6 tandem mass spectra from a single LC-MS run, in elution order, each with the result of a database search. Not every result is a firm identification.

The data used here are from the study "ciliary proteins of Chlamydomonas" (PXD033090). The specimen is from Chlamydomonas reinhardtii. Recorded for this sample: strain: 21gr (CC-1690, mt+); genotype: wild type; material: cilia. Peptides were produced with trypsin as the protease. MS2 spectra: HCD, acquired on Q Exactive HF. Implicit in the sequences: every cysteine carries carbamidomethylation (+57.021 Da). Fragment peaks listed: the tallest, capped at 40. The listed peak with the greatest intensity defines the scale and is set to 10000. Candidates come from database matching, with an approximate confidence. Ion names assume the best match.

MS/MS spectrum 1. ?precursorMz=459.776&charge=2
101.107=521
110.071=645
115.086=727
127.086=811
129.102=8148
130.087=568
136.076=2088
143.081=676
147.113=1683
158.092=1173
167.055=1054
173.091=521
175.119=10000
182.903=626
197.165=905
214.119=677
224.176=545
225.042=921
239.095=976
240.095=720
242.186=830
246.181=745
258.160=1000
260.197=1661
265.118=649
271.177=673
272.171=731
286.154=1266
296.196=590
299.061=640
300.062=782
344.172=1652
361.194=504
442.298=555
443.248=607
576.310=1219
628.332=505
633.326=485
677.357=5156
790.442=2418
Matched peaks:
y(1) 175.119
y(6) 576.310
y(7) 677.357
y(8) 790.442
b(2) 242.186
y(1)-17 158.092
b(2)-18 224.176
a(1) 101.107
Peptide: KLTGTTAAR
Confidence: 0.70
Other contenders: another sequence or form (confidence 0.30)

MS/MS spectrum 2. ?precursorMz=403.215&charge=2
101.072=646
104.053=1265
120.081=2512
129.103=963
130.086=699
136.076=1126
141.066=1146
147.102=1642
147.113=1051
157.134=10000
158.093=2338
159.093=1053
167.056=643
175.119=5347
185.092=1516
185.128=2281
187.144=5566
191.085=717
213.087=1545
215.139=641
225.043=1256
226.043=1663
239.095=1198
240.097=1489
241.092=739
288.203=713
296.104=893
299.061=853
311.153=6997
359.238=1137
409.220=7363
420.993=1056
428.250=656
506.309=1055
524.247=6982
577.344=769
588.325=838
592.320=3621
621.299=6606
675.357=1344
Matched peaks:
y(1) 175.119
y(3) 409.220
y(4) 524.247
y(5) 621.299
y(5)^2+ 311.153
b(2) 185.128
y(1)-17 158.093
a(2) 157.134
internal PD-28 185.092
internal PD 213.087
imm F 120.081
Peptide: ALPDSFR
Confidence: 0.60
Other contenders: another sequence or form (confidence 0.40)

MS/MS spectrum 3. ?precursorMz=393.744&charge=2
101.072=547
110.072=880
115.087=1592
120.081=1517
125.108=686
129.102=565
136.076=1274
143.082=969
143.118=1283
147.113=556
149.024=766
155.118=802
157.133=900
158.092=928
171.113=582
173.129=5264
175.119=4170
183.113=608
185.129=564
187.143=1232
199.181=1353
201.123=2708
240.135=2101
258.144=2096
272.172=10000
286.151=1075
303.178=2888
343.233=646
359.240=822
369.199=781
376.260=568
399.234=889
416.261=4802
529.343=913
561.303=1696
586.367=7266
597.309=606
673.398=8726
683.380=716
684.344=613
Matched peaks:
y(1) 175.119
y(3) 303.178
y(4) 416.261
y(5) 529.343
y(6) 586.367
y(7) 673.398
b(2) 201.123
b(3) 258.144
y(1)-17 158.092
y(3)-17 286.151
y(4)-17 399.234
b(2)-18 183.113
b(3)-18 240.135
a(2) 173.129
internal GL-28 143.118
internal GL 171.113
Peptide: LSGLLGAR
Confidence: 0.95

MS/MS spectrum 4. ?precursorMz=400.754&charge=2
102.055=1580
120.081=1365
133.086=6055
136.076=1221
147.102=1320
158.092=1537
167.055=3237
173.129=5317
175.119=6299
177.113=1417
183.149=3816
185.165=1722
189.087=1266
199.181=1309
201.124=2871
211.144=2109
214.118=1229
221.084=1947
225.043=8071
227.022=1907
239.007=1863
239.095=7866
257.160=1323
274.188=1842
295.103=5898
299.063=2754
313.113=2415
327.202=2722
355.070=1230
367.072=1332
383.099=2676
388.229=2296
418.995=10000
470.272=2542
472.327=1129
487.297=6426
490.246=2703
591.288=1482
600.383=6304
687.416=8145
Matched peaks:
y(1) 175.119
y(2) 274.188
y(3) 388.229
y(4) 487.297
y(5) 600.383
y(6) 687.416
b(2) 201.124
y(1)-17 158.092
y(2)-17 257.160
y(4)-17 470.272
a(2) 173.129
internal LVN 327.202
Peptide: LSLVNVR
Confidence: 0.98

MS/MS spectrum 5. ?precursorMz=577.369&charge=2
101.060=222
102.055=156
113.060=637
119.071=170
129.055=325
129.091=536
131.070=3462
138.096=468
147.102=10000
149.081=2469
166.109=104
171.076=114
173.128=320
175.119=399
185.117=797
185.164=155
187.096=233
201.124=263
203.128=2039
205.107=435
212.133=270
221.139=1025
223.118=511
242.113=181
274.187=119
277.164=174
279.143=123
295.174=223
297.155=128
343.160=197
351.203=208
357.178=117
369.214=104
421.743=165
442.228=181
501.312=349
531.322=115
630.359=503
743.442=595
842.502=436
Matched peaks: -
Peptide: none found

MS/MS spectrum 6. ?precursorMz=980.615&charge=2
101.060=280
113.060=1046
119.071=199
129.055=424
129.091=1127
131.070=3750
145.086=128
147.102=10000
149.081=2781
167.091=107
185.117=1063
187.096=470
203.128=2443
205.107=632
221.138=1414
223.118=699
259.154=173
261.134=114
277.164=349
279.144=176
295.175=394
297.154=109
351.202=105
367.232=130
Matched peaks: -
Peptide: unknown